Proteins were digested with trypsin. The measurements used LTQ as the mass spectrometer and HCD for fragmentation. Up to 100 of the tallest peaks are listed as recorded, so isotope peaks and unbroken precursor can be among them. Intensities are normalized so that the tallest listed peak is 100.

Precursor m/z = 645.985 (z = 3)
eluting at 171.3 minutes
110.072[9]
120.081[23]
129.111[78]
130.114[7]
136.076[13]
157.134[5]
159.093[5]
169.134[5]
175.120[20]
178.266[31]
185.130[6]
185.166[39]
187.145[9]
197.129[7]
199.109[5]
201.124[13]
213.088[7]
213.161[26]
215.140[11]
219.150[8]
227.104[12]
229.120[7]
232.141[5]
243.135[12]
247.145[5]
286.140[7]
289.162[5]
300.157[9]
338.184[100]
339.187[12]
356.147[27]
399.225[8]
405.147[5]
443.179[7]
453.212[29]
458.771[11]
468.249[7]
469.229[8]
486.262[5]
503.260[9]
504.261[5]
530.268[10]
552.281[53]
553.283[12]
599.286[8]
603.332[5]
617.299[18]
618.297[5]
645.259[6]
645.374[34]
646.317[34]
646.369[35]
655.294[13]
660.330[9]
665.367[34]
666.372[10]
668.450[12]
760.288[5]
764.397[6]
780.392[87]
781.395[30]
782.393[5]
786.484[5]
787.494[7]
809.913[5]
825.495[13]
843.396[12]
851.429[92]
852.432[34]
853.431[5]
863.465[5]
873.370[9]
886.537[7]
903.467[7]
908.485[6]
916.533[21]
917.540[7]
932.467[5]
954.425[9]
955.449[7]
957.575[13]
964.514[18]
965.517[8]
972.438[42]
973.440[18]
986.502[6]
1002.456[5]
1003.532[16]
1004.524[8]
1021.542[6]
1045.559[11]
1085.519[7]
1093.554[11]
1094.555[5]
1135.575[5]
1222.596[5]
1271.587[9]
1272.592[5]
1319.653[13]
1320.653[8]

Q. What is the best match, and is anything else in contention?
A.
1. LVADMSPEEIADIVDYR: 0.99

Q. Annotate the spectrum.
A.
| m/z | ion |
|---|---|
| 175.120 | y_1 |
| 338.184 | y_2 |
| 453.212 | y_3 |
| 552.281 | y_4 |
| 665.367 | y_5 |
| 780.392 | y_6 |
| 851.429 | y_7 |
| 964.514 | y_8 |
| 1093.554 | y_9 |
| 1222.596 | y_10 |
| 1319.653 | y_11 |
| 660.330 | y_11^2+ |
| 213.161 | b_2 |
| 399.225 | b_4 |
| 530.268 | b_5 |
| 617.299 | b_6 |
| 843.396 | b_8 |
| 972.438 | b_9 |
| 1085.519 | b_10 |
| 1271.587 | b_12 |
| 599.286 | b_6-18 |
| 954.425 | b_9-18 |
| 185.166 | a_2 |
| 157.134 | internal IA-28 |
| 185.130 | internal IA |
| 199.109 | internal PE-28 |
| 201.124 | internal DI-28 |
| 215.140 | internal EI-28 |
| 227.104 | internal PE |
| 229.120 | internal DI |
| 243.135 | internal EI |
| 286.140 | internal VAD |
| 300.157 | internal IAD |
| 356.147 | internal PEE |
| 405.147 | internal ADMS |
| 443.179 | internal SPEE |
| 469.229 | internal PEEI |
| 655.294 | internal PEEIAD |
| 136.076 | immonium Y |
| 339.187 | y_2 iso1 |
| 553.283 | y_4 iso1 |
| 618.297 | b_6 iso1 |
| 666.372 | y_5 iso1 |
| 781.395 | y_6 iso1 |
| 782.393 | y_6 iso2 |
| 852.432 | y_7 iso1 |
| 853.431 | y_7 iso2 |
| 965.517 | y_8 iso1 |
| 973.440 | b_9 iso1 |
| 1094.555 | y_9 iso1 |
| 1272.592 | b_12 iso1 |
| 1320.653 | y_11 iso1 |

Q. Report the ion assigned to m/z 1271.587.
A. m/z 1271.587: b_12, the first 12 residues (LVADMSPEEIAD), charge 1+.

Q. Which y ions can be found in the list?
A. y1, y2, y3, y4, y5, y6, y7, y8, y9, y10 and y11.